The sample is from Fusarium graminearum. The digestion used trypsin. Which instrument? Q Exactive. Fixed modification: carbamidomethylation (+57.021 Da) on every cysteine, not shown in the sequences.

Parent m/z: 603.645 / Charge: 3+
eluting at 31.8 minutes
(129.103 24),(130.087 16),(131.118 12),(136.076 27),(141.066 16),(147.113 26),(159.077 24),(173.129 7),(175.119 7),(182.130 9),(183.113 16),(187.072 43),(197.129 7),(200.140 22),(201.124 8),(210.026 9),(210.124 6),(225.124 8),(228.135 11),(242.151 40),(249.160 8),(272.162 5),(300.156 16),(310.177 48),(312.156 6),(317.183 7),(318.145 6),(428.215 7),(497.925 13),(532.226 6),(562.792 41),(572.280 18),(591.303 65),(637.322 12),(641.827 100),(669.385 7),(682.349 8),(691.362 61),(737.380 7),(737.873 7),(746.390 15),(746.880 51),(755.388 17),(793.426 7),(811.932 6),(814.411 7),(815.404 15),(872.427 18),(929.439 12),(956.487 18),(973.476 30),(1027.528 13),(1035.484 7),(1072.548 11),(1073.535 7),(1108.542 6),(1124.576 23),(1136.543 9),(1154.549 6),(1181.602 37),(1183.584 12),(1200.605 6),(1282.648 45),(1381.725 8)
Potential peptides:
1. GEIQVTGPAYRPTEYK (99%)
Monoisotopic mass: 1807.9105 Da | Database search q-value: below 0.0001 | Protein match: D-xylose 1-dehydrogenase (NADP(+), D-xylono-1,5-lactone-forming) (FUG_LOCUS431679, A0A2H3G438) | Location: 282-297 | Organism: Gibberella zeae | Residues the ladder does not order: G1-E2, P12-E14
Matched peaks: 147.113 [y1], 310.177 [y2], 637.322 [y5], 793.426 [y6], 956.487 [y7], 1027.528 [y8], 1124.576 [y9], 562.792 [y9^2], 1181.602 [y10], 591.303 [y10^2], 1282.648 [y11], 641.827 [y11^2], 1381.725 [y12], 691.362 [y12^2], 755.388 [y13^2], 811.932 [y14^2], 187.072 [b2], 300.156 [b3], 428.215 [b4], 129.103 [y1-H2O], 130.087 [y1-NH3], 746.390 [y13-H2O^2], 746.880 [y13-NH3^2], 159.077 [a2], 272.162 [a3], 173.129 [int(VT-CO)], 183.113 [int(VT-H2O)], 200.140 [int(QV-CO)], 201.124 [int(VT)], 228.135 [int(QV)], 242.151 [int(IQ)], 136.076 [Imm-Y]